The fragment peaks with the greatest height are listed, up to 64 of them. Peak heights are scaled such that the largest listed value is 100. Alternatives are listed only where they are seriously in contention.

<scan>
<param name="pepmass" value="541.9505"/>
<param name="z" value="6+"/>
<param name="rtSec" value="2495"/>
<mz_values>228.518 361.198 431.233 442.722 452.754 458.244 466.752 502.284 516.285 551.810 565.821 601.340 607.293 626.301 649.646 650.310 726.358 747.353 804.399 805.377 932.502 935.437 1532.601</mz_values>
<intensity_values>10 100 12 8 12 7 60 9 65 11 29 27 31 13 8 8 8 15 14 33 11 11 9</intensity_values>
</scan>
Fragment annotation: 361.198 = y2 +WR, 804.399 = y6, 935.437 = y7 +M, 650.310 = y10(2+) +QVH, 747.353 = y12(2+) +HG, 649.646 = y17(3+), 431.233 = b8(2+), 932.502 = b9 +A, 466.752 = b9(2+), 516.285 = b10(2+) +V, 565.821 = b11(2+) +V, 601.340 = b12(2+) +A, 458.244 = b9-NH3(2+)
Best candidate: VGVKHPDQAVVAVAGPIDHGQVHMTNLDWR (90%)
Monoisotopic mass: 3245.6516 Da
Mass error: +2.4 ppm
Share of listed intensity explained: 72%
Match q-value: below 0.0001
Source protein: Glucokinase (glk, B8GXA8)
Residues: 59-88
Residues whose order the peaks leave open: V1-Q8, A14-D18, H19-G20, Q21-H23, T25-D28, W29-R30

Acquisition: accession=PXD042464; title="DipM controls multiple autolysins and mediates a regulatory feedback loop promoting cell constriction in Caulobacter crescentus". This one is from Caulobacter vibrioides. Sample conditions: strain: NA1000 derivative; material: cells; extract: anti-FLAG co-immunoprecipitation after formaldehyde crosslinking. Digest: trypsin. Instrument and fragmentation method: Q Exactive Plus, HCD.